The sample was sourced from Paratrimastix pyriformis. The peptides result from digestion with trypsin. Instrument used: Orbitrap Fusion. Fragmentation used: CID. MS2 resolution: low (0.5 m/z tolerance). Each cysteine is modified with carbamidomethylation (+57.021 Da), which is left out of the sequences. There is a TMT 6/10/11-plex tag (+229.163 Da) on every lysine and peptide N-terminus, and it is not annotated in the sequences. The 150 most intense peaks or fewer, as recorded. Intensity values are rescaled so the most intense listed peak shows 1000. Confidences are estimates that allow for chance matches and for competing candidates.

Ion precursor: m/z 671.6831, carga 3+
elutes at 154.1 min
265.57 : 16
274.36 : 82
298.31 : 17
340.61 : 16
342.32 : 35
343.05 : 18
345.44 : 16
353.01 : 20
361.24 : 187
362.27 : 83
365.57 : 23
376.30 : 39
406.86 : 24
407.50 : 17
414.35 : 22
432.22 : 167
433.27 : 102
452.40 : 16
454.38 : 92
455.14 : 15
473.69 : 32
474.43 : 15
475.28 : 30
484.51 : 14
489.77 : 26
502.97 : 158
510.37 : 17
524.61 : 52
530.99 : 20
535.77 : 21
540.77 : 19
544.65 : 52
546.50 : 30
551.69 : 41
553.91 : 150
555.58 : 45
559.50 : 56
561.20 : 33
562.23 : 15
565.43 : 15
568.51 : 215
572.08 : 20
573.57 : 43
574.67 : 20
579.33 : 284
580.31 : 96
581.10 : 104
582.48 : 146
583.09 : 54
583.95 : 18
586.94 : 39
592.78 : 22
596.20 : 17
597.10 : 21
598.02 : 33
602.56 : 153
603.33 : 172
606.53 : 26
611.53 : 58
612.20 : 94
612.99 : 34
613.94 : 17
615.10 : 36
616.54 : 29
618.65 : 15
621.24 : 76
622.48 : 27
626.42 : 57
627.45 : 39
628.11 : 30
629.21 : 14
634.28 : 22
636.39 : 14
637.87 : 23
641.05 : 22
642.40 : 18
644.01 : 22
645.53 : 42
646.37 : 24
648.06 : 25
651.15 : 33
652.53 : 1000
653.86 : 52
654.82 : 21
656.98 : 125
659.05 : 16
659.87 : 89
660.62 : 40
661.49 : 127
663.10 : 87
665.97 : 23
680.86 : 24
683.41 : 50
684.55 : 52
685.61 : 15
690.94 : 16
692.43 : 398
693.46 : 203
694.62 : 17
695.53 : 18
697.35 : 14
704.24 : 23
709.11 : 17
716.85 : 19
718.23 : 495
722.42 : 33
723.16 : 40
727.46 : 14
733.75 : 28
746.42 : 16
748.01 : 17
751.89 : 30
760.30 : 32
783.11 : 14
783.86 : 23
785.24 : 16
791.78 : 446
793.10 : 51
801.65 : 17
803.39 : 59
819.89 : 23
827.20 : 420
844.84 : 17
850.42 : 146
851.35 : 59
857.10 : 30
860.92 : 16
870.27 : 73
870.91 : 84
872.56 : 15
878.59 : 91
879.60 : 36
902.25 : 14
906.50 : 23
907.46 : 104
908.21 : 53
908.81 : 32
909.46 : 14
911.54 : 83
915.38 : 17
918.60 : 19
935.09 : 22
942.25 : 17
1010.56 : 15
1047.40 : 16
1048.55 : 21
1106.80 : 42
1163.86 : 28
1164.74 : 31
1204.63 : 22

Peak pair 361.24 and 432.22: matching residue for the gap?
The separation is 70.98, consistent with alanine (A) at residue mass 71.04.

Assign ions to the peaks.
274.36 -> y2 +VR; 361.24 -> y3 +S; 432.22 -> y4 +A; 579.33 -> y5 +F; 692.43 -> y6 +L; 878.59 -> y8 +SV; 553.91 -> y10^2+ +PM; 582.48 -> y11^2+ +G; 621.24 -> b3 +EDF; 722.42 -> b4 +T; 850.42 -> b5 +Q; 907.46 -> b6 +G; 454.38 -> b6^2+; 502.97 -> b7^2+ +P; 568.51 -> b8^2+ +M; 612.20 -> b9^2+ +S; 661.49 -> b10^2+ +V; 718.23 -> b11^2+ +L; 791.78 -> b12^2+ +F; 827.20 -> b13^2+ +A; 870.91 -> b14^2+ +S; 652.53 -> b10-H2O^2+; 580.31 -> y5 M+1; 693.46 -> y6 M+1; 851.35 -> b5 M+1; 879.60 -> y8 M+1

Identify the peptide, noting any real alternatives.
EDFTQGPMSVLFASVR
Match probability: 0.99

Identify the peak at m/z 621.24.
m/z: 621.24 | Ion: b3 | Description: the first 3 residues (EDF), charge 1+

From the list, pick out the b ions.
b3, b4, b5, b6, b7, b8, b9, b10, b11, b12, b13 and b14.

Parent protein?
Small nuclear ribonucleoprotein Sm D2 (PAPYR_5668, A0ABQ8UGW1), residues 21 to 36.

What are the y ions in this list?
y2, y3, y4, y5, y6, y8, y10 and y11.